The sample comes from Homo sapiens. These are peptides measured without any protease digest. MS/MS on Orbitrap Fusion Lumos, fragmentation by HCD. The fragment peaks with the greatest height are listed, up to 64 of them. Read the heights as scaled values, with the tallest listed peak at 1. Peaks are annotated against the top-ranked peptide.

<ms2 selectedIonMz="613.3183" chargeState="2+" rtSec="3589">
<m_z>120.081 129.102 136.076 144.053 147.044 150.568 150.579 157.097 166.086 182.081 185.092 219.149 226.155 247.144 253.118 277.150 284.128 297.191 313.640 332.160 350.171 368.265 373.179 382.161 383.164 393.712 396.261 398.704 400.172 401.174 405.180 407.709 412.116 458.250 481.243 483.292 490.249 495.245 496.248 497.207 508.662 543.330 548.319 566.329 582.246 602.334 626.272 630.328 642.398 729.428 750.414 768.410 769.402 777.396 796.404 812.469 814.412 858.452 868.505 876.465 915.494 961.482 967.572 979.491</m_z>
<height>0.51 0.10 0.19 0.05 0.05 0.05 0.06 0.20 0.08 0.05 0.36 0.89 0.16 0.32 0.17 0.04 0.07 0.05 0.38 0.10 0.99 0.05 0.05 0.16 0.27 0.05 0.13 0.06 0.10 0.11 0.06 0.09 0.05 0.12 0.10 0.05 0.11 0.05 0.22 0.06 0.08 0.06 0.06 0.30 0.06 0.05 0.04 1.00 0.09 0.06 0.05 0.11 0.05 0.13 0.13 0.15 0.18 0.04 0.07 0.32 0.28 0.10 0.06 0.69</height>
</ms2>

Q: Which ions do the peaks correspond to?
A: y1 +F 166.09 | y2 +S 253.12 | y3 +P 350.17 | y4 +M(ox) 497.21 | y9 979.49 | y9²⁺ 490.25 | b2 +VF 247.14 | b5 +PKA 543.33 | b6 +V 642.40 | b7 +S 729.43 | b8 +M(ox) 876.47 | y3-H2O 332.16 | y9-CH4SO 915.49 | y9-H2O 961.48 | y9-CH4SO²⁺ 458.25 | y9-H2O²⁺ 481.24 | b8-CH4SO 812.47 | b8-H2O 858.45 | a2 219.15 | int(PS-CO) 157.10 | int(PS) 185.09 | int(PK) 226.16 | int(PKA) 297.19 | int(PKAV) 396.26 | int(AVSM(ox)) 405.18 | int(PKAVS) 483.29 | int(PKAVSM(ox)) 630.33 | immonium F 120.08

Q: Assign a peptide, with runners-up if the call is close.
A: VFPKAVSM(ox)PSF
Match confidence: 0.99
Could also be: nothing close

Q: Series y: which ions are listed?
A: y1, y2, y3, y4 and y9.

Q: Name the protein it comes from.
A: Apolipoprotein B-100 (APOB, P04114), residues 3273 to 3283.

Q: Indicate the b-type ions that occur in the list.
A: b2, b5, b6, b7 and b8.

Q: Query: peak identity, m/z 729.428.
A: At m/z 729.428: b7, corresponding to the first 7 residues (VFPKAVS), charge 1+.